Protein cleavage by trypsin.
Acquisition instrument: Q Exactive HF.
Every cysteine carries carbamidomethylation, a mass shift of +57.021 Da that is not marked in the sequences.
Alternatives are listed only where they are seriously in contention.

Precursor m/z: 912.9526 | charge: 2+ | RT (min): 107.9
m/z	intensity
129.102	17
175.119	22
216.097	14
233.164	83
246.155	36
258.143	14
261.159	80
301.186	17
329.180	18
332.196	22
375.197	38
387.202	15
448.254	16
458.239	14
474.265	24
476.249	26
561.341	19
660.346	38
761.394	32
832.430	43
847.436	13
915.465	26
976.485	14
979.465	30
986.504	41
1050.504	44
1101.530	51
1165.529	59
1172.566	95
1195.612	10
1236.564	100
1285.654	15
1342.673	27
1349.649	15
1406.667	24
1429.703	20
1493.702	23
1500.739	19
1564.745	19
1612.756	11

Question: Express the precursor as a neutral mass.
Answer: By the relation M = (m/z − 1.00728) × 2, M is 1823.891 Da.

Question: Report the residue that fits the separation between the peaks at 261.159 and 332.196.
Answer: Delta = 71.037; match: alanine (A) (residue mass 71.037).

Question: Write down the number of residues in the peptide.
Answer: The peptide has 17 residues.

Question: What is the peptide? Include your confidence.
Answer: {"FLASGIADAM[Oxidation]ATWVEAR": 0.99}

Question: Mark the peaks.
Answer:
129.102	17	unassigned
175.119	22	y1+
216.097	14	internal ASG
233.164	83	a2+
246.155	36	y2+
258.143	14	internal SGI
261.159	80	b2+
301.186	17	unassigned
329.180	18	internal LASG
332.196	22	b3+
375.197	38	y3+
387.202	15	internal TWV
448.254	16	a5+
458.239	14	b5-H2O+
474.265	24	y4+
476.249	26	b5+
561.341	19	unassigned
660.346	38	y5+
761.394	32	y6+
832.430	43	y7+
847.436	13	unassigned
915.465	26	y8-CH4SO+
976.485	14	unassigned
979.465	30	y8+
986.504	41	y9-CH4SO+
1050.504	44	y9+
1101.530	51	y10-CH4SO+
1165.529	59	y10+
1172.566	95	y11-CH4SO+
1195.612	10	unassigned
1236.564	100	y11+
1285.654	15	y12-CH4SO+
1342.673	27	y13-CH4SO+
1349.649	15	y12+
1406.667	24	y13+
1429.703	20	y14-CH4SO+
1493.702	23	y14+
1500.739	19	y15-CH4SO+
1564.745	19	y15+
1612.756	11	unassigned

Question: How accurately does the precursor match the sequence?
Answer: The mass error is +1.7 ppm, as the calculated m/z is 912.9511.

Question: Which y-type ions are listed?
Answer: y1, y2, y3, y4, y5, y6, y7, y8, y9, y10, y11, y12, y13, y14 and y15.